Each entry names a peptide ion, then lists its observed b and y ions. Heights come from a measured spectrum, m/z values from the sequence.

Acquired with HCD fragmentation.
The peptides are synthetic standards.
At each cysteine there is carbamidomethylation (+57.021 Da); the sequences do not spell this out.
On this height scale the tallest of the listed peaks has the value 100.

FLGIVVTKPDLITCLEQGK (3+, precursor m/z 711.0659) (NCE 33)
147.113|6 = y(1)
204.134|13 = y(2)
261.160|100 = b(2)
318.181|11 = b(3)
332.193|15 = y(3)
367.679|3 = y(6)++
418.203|3 = y(7)++
431.265|18 = b(4)
461.235|13 = y(4)
574.320|14 = y(5)
637.326|11 = y(11)++
701.374|14 = y(12)++
734.350|21 = y(6)
835.398|42 = y(7)
850.966|10 = y(15)++
936.019|40 = y(17)++
948.482|12 = y(8)
1061.566|8 = y(9)
1176.593|4 = y(10)
1183.708|4 = b(11)
1273.646|76 = y(11)
1401.741|4 = y(12)

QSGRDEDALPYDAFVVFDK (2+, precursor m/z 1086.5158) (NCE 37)
147.113|31 = y(1)
262.140|47 = y(2)
409.208|48 = y(3)
429.220|3 = b(4)
486.723|3 = b(9)++
508.277|24 = y(4)
535.249|8 = b(10)++
544.247|10 = b(5)
607.345|9 = y(5)
673.290|7 = b(6)
674.294|18 = b(12)++
709.813|14 = b(13)++
750.374|3 = y(13)++
788.317|43 = b(7)
859.354|22 = b(8)
972.438|100 = b(9)
1200.594|3 = y(10)
1232.554|3 = b(11)
1347.581|21 = b(12)
1418.618|8 = b(13)
1565.687|4 = b(14)

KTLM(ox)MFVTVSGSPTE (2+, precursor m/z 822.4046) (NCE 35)
148.060|12 = y(1)
230.150|1 = b(2)
249.108|33 = y(2)
346.161|100 = y(3)
433.193|9 = y(4)
484.751|3 = b(8)++
577.246|3 = y(6)
621.310|3 = b(5)
768.378|5 = b(6)
867.447|10 = b(7)
968.494|8 = b(8)
1067.563|7 = b(9)
1154.595|2 = b(10)
1298.648|4 = b(12)